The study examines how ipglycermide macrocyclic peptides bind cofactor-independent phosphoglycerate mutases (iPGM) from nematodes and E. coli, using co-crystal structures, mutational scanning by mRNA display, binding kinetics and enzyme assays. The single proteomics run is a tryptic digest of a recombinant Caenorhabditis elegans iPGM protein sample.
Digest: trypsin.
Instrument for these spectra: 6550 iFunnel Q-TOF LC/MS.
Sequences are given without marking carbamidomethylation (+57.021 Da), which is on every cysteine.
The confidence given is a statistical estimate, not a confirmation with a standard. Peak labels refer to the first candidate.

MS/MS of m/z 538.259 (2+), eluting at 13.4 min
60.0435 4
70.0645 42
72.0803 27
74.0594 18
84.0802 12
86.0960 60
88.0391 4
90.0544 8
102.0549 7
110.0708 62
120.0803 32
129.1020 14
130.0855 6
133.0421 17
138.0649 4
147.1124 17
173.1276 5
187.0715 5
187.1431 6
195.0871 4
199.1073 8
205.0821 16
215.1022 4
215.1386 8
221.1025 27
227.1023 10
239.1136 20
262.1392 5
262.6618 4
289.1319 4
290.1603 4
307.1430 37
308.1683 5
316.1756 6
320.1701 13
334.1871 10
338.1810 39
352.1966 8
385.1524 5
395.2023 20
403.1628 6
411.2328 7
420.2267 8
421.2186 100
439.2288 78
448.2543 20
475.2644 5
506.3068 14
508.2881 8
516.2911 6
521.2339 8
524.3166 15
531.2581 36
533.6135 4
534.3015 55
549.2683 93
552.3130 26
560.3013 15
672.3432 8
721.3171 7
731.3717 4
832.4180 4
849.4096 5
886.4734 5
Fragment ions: 60.0435 = S immonium, 70.0645 = P immonium, 72.0803 = V immonium, 84.0802 = K-NH3 immonium, 88.0391 = D immonium, 102.0549 = E immonium, 129.1020 = y1-H2O, 130.0855 = y1-NH3, 147.1124 = y1, 199.1073 = a2, 227.1023 = b2, 262.1392 = y2, 316.1756 = y7^2, 560.3013 = y6, 849.4096 = y9
Likeliest peptide: PEMSAAGVADK
Posterior probability: 0.65
Other candidates: none in contention
Neutral mass: 1074.503 Da